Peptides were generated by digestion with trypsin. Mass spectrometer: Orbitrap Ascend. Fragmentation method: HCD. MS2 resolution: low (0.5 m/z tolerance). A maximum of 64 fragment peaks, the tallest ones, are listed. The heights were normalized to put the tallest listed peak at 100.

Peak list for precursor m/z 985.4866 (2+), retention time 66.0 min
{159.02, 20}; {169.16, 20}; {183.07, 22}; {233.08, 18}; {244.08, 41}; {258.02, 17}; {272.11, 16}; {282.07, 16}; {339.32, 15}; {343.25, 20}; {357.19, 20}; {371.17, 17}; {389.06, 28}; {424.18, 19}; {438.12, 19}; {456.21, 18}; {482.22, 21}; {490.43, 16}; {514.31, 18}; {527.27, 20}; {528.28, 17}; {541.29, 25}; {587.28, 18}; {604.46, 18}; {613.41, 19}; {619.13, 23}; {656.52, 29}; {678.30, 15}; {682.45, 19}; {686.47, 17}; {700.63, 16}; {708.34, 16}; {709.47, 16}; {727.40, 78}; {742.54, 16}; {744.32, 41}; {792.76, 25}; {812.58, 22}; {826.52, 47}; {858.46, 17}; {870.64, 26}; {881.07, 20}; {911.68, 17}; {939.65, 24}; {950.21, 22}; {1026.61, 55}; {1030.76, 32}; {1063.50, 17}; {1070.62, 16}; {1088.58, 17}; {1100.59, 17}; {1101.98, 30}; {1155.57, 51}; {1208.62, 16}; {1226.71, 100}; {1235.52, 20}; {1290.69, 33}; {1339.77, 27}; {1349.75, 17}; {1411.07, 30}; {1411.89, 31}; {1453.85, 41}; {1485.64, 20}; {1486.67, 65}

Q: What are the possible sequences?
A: DTNGENIAESLVAEGLATR(+10.01), probability 99%

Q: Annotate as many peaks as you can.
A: 357.19 = y3, 527.27 = y5, 656.52 = y6, 727.40 = y7, 826.52 = y8, 939.65 = y9, 1026.61 = y10, 1155.57 = y11, 1226.71 = y12, 1339.77 = y13, 1453.85 = y14, 744.32 = b7, 339.32 = y3-H2O, 709.47 = y7-H2O, 371.17 = b4-NH3

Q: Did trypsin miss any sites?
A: There are none.